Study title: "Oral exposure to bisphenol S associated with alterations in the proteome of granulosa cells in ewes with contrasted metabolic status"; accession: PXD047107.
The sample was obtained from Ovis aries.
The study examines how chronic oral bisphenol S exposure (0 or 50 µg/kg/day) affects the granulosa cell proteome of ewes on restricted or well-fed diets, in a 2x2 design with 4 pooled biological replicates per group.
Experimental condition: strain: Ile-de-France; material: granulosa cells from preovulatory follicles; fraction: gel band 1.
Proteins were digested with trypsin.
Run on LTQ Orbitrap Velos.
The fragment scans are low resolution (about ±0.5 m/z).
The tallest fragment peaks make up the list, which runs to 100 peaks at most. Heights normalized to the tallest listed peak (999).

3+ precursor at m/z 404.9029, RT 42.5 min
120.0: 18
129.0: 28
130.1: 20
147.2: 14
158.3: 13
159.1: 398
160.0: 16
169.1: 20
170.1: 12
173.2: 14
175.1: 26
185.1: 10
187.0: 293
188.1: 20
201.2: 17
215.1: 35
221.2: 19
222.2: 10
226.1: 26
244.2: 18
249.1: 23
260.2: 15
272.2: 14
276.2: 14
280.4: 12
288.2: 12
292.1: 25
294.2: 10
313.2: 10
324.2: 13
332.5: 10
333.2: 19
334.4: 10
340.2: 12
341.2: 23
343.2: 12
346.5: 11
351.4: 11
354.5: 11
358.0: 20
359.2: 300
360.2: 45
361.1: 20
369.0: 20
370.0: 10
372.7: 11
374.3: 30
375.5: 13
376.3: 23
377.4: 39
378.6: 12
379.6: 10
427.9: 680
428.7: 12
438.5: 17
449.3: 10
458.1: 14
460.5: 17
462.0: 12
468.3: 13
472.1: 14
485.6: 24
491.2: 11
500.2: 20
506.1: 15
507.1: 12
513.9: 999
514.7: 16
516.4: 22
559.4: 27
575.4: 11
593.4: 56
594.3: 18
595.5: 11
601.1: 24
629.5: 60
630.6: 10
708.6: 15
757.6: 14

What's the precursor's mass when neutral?
1211.687 Da, i.e. (m/z − 1.00728) × 3.

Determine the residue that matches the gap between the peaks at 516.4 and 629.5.
The gap is 113.1, which matches leucine or isoleucine (L/I), residue mass 113.1.

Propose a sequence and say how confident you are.
SVGDPKIDLIR (very high, 99%)

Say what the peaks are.
y1 175.1
y4 516.4
y5 629.5
y7^2 427.9
y8^2 485.6
y9^2 513.9
b2 187.0
b4 359.2
b3-18 226.1
b4-18 341.2
a2 159.1
b4 iso1 360.2
y5 iso1 630.6

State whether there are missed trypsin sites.
Missed sites: 1, after K6.

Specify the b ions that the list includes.
b2 and b4.

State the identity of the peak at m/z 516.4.
The peak at m/z 516.4 is y4: the last 4 residues (DLIR), charge 1+.